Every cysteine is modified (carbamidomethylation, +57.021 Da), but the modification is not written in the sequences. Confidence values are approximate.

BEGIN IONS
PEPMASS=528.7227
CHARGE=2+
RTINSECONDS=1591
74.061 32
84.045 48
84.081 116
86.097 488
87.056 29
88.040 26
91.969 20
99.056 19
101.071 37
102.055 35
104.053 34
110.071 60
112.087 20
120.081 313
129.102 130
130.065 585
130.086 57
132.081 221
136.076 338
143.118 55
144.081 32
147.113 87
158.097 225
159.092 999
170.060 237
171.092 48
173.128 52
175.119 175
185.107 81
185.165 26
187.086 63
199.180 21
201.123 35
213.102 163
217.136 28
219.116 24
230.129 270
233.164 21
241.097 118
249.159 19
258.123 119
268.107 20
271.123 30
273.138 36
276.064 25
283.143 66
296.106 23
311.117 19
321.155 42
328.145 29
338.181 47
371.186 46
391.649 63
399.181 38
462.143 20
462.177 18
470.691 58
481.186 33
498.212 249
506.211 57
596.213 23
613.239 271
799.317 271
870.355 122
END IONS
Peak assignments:
175.12,y1 +R
338.18,y2 +Y
498.21,y3 +C
613.24,y4 +D
799.32,y5 +W
870.36,y6 +A
258.12,b2 +WA
321.16,y2-NH3
481.19,y3-NH3
596.21,y4-NH3
391.65,y5-NH3++
230.13,a2
276.06,int. DC
462.14,int. WDC
88.04,immonium D
112.09,immonium R-NH3
136.08,immonium Y
159.09,immonium W
Top hit: WAWDCYR (99%)
Mods: only the fixed ones
Chemical formula: C49H61N13O12S
Calculated monoisotopic mass: 1055.4283 Da
Explained intensity: 44%
Backbone bonds with an ion: 6 of 6
Neutral mass: 1055.431 Da

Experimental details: The proteins underwent trypsin digestion. Tandem mass spectra were obtained on Q Exactive by means of HCD fragmentation.